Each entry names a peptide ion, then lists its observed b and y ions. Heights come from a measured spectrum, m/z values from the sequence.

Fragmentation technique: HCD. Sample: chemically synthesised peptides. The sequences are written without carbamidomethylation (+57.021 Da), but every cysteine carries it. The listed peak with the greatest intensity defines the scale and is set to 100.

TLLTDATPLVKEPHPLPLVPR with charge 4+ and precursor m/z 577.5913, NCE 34
175.119,5 <y(1)>
215.139,100 <b(2)>
272.172,12 <y(2)>
291.192,21 <y(5)(2+)>
328.223,8 <b(3)>
347.734,1 <y(6)(2+)>
371.240,5 <y(3)>
396.261,7 <y(7)(2+)>
429.271,1 <b(4)>
464.790,6 <y(8)(2+)>
484.324,3 <y(4)>
498.977,1 <y(13)(3+)>
513.316,19 <y(9)(2+)>
531.328,20 <y(14)(3+)>
544.298,1 <b(5)>
565.010,5 <y(15)(3+)>
577.838,4 <y(10)(2+)>
581.377,91 <y(5)>
588.689,1 <y(16)(3+)>
615.335,2 <b(6)>
627.031,4 <y(17)(3+)>
641.885,15 <y(11)(2+)>
660.714,10 <y(18)(3+)>
691.419,17 <y(12)(2+)>
694.461,4 <y(6)>
698.409,8 <y(19)(3+)>
736.103,1 <y(20)(3+)>
747.961,7 <y(13)(2+)>
791.514,63 <y(7)>
796.488,84 <y(14)(2+)>
847.012,9 <y(15)(2+)>
882.530,5 <y(16)(2+)>
928.573,3 <y(8)>
940.044,9 <y(17)(2+)>
990.568,5 <y(18)(2+)>
1025.625,35 <y(9)>
1154.668,9 <y(10)>
1282.763,5 <y(11)>
1381.831,1 <y(12)>

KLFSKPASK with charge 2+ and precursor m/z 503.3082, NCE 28
147.113,43 <y(1)>
234.145,10 <y(2)>
242.186,13 <b(2)>
382.719,6 <y(7)(2+)>
389.255,4 <b(3)>
402.235,32 <y(4)>
439.261,15 <y(8)(2+)>
530.330,7 <y(5)>
604.382,7 <b(5)>
617.362,24 <y(6)>
764.430,100 <y(7)>
772.472,5 <b(7)>
859.504,13 <b(8)>
877.514,58 <y(8)>

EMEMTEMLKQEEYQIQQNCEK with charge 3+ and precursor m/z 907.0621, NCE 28
147.113,16 <y(1)>
261.090,36 <b(2)>
390.133,27 <b(3)>
436.186,32 <y(3)>
550.229,44 <y(4)>
622.221,16 <b(5)>
678.288,44 <y(5)>
806.346,79 <y(6)>
862.899,19 <y(13)(2+)>
919.430,100 <y(7)>
919.441,100 <y(14)(2+)>
957.420,19 <b(15)(2+)>
1047.489,30 <y(8)>
1100.006,39 <y(17)(2+)>
1165.527,22 <y(18)(2+)>
1210.552,31 <y(9)>
1230.048,23 <y(19)(2+)>
1339.595,16 <y(10)>

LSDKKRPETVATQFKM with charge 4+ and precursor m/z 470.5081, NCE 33
150.058,14 <y(1)>
201.123,12 <b(2)>
213.114,2 <y(3)(2+)>
277.144,4 <y(4)(2+)>
278.153,35 <y(2)>
316.150,3 <b(3)>
327.668,4 <y(5)(2+)>
352.533,3 <b(9)(3+)>
364.724,2 <b(6)(2+)>
385.556,2 <b(10)(3+)>
425.222,45 <y(3)>
442.917,10 <b(12)(3+)>
444.245,2 <b(4)>
477.772,12 <b(8)(2+)>
528.296,54 <b(9)(2+)>
553.280,21 <y(4)>
577.325,14 <b(15)(3+)>
577.830,100 <b(10)(2+)>
613.349,93 <b(11)(2+)>
654.328,19 <y(5)>
654.342,19 <y(11)(2+)>
663.872,18 <b(12)(2+)>
725.365,6 <y(6)>
727.902,4 <b(13)(2+)>
782.437,3 <y(13)(2+)>
954.537,3 <b(8)>
1055.584,2 <b(9)>
1154.653,2 <b(10)>

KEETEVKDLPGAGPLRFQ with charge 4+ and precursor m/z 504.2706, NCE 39
147.076,48 <y(1)>
258.145,6 <b(2)>
294.145,13 <y(2)>
330.695,78 <y(5)(2+)>
359.206,8 <y(6)(2+)>
387.187,4 <b(3)>
433.226,11 <b(12)(3+)>
450.246,41 <y(3)>
480.238,13 <b(8)(2+)>
488.235,7 <b(4)>
536.780,23 <b(9)(2+)>
563.330,100 <y(4)>
585.306,3 <b(10)(2+)>
613.817,14 <b(11)(2+)>
617.278,10 <b(5)>
660.383,80 <y(5)>
716.346,23 <b(6)>
717.404,44 <y(6)>
788.441,5 <y(7)>
844.441,5 <b(7)>
845.463,10 <y(8)>
959.468,4 <b(8)>